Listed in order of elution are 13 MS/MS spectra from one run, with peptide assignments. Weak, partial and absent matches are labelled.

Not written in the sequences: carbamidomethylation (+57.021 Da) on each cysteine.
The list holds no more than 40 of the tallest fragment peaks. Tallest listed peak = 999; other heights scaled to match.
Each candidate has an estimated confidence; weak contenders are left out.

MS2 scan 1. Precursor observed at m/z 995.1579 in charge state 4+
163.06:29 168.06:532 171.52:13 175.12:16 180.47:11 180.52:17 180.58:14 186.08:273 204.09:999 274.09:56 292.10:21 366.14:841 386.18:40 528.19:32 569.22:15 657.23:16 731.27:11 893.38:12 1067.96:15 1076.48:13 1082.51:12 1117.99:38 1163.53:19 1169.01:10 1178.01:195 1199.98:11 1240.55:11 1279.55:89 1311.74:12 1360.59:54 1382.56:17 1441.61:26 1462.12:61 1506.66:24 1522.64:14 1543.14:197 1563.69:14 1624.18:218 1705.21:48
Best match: no peptide assigned

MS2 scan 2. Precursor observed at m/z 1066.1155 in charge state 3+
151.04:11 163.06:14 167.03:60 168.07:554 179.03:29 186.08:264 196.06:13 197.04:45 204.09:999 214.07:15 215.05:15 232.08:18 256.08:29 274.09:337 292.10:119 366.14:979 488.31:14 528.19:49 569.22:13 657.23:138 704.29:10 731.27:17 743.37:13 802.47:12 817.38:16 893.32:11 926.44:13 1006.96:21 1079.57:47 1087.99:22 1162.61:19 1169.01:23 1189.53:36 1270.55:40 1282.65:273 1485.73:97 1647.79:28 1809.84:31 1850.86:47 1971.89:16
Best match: YN(+2116.76)NTVEIVK
Chance of being right: 90%
Ions assigned:
ion	m/z
HexNAc-2H2O	168.07
HexNAc-H2O	186.08
HexNAc	204.09
NeuAc-H2O	274.09
NeuAc	292.10
HexHexNAc	366.14
y4	488.31
Hex2HexNAc	528.19
HexHexNAcNeuAc	657.23
b6-NH3	704.29
Y2 2+	743.37
y7	802.47
b7-NH3	817.38
Y0	1079.57
Y1	1282.65
Y2	1485.73
Y3	1647.79
Y4	1809.84
Y5	1971.89

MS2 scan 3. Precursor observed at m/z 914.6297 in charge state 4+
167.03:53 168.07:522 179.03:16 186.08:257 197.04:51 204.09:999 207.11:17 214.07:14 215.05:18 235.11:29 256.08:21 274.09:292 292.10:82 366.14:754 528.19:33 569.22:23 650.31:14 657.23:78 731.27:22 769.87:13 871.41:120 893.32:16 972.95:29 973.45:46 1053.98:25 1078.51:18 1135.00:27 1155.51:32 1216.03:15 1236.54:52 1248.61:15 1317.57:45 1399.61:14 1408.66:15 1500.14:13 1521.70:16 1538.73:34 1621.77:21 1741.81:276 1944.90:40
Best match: unidentified

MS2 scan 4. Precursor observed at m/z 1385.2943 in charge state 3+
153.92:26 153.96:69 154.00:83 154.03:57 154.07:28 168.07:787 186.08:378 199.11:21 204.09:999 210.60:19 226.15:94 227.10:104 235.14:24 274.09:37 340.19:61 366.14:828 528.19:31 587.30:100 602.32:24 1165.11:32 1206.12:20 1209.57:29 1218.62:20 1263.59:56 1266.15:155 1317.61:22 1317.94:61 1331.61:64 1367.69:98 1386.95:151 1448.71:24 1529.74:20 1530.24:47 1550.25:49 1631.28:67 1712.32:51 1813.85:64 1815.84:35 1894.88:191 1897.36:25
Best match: not identified

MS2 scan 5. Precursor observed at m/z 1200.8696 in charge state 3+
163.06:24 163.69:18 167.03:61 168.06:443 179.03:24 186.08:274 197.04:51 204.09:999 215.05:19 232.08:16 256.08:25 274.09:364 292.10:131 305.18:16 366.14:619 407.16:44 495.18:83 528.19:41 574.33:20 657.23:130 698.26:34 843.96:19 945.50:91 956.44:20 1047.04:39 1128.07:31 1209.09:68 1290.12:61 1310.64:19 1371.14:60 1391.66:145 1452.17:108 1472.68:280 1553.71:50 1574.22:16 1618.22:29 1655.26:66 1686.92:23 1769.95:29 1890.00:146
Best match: unknown

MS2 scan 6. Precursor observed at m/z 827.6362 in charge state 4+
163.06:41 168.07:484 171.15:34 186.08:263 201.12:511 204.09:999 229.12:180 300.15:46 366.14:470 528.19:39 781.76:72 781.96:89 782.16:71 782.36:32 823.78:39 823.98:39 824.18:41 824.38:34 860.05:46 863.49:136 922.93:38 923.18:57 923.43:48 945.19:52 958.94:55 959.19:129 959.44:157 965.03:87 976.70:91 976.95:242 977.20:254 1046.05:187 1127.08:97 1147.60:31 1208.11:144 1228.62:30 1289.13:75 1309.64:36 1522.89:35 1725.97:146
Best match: no peptide assigned

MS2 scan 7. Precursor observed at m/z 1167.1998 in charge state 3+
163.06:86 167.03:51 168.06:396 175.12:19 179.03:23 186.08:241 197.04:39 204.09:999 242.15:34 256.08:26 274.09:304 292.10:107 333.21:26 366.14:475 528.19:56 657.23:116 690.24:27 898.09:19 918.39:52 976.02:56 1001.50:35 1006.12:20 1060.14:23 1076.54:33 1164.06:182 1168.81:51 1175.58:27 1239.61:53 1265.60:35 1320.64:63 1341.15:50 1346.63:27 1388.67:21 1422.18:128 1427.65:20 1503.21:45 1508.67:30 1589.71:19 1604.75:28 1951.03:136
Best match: unassigned

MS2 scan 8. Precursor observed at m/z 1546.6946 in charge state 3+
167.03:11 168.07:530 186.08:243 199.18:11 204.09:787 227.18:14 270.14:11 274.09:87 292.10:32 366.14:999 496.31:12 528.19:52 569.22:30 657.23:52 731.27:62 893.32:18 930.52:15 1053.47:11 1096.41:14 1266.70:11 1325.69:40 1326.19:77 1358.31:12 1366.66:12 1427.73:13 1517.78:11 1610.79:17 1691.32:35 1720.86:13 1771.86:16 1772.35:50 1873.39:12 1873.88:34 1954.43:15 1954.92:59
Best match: none found

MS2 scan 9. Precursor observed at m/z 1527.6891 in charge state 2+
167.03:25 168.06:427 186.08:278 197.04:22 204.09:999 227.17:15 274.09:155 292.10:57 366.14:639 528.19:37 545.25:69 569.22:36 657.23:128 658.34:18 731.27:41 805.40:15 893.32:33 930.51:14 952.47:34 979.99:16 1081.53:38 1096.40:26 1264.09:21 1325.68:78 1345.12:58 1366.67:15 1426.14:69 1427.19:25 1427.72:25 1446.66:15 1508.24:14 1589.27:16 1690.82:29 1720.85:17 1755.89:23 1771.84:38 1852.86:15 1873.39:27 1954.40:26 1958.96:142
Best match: YLGNATAIFFLPDEGK carrying about 1298 Da of N-glycan of unsettled composition
Chance of being right: 90%
Ions assigned:
ion	m/z
HexNAc-2H2O	168.06
HexNAc-H2O	186.08
HexNAc	204.09
HexHexNAc	366.14
Hex2HexNAc	528.19
y5	545.25
y6	658.34
y7	805.40
y8	952.47
Y1 2+	979.99
b10-NH3	1081.53
Y0	1755.89
Y1	1958.96

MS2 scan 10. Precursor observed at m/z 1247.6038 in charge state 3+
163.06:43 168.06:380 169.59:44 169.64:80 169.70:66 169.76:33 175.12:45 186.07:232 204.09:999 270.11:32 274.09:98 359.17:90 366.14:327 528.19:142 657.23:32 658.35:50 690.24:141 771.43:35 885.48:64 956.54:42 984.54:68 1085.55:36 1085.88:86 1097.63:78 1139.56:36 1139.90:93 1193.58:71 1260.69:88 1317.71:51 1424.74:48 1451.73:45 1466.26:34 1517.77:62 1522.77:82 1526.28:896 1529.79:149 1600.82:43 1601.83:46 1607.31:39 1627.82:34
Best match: RSDSVILNVLYGPDAPTISPLNTSYR with an N-glycan of about 892 Da, composition not settled
Chance of being right: 90%
Ions assigned:
ion	m/z
HexNAc-2H2O	168.06
y1	175.12
HexNAc-H2O	186.07
HexNAc	204.09
internal GPD	270.11
b3	359.17
HexHexNAc	366.14
Hex2HexNAc	528.19
b6	658.35
b7	771.43
b8	885.48
a9	956.54
b9	984.54
Y2 3+	1085.55
Y2 3+ isotope	1085.88
b10	1097.63
Y3 3+	1139.56
Y3 3+ isotope	1139.90
Y4 3+	1193.58
b11	1260.69
b12	1317.71
Y0 2+	1424.74
Y1 2+	1526.28
b14	1529.79
b15	1600.82
b15 isotope	1601.83
Y2 2+	1627.82

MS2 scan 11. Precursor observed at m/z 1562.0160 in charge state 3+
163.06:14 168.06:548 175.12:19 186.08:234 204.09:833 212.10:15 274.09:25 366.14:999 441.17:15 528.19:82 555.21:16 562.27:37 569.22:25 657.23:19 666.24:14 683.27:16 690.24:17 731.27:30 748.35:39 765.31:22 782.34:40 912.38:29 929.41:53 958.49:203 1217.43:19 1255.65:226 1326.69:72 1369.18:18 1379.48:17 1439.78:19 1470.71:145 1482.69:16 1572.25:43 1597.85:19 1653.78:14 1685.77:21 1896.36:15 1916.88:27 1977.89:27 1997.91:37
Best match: NPNNDQVFPNGTLAPSIPIWGGSWR with an N-glycan of about 1947 Da, composition not settled
Chance of being right: 90%
Ions assigned:
ion	m/z
HexNAc-2H2O	168.06
y1	175.12
HexNAc-H2O	186.08
HexNAc	204.09
b2	212.10
HexHexNAc	366.14
internal PNND	441.17
Hex2HexNAc	528.19
b5	555.21
y5	562.27
b6-NH3	666.24
b6	683.27
y6	748.35
b7-NH3	765.31
b7	782.34
b8-NH3	912.38
b8	929.41
y8	958.49
y11	1255.65
y12	1326.69
Y0 2+	1369.18
y13	1439.78
Y1 2+	1470.71
b14	1482.69
Y2 2+	1572.25
y15	1597.85

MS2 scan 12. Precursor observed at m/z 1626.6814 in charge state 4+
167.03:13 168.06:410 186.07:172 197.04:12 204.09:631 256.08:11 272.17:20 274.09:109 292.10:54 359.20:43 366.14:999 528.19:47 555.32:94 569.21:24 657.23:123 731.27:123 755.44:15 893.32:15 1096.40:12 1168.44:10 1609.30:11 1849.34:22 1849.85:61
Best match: no peptide assigned

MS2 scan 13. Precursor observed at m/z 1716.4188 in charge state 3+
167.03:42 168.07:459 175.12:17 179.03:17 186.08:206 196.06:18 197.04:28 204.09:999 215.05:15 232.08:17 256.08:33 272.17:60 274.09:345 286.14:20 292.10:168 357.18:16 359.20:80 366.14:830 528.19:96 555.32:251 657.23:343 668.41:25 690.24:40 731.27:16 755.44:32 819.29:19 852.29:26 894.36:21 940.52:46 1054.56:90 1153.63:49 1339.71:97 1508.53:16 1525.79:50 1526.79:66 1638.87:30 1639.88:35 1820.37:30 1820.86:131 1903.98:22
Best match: no peptide assigned

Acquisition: Peptides were generated by digestion with trypsin. The technique used to fragment the peptides was HCD.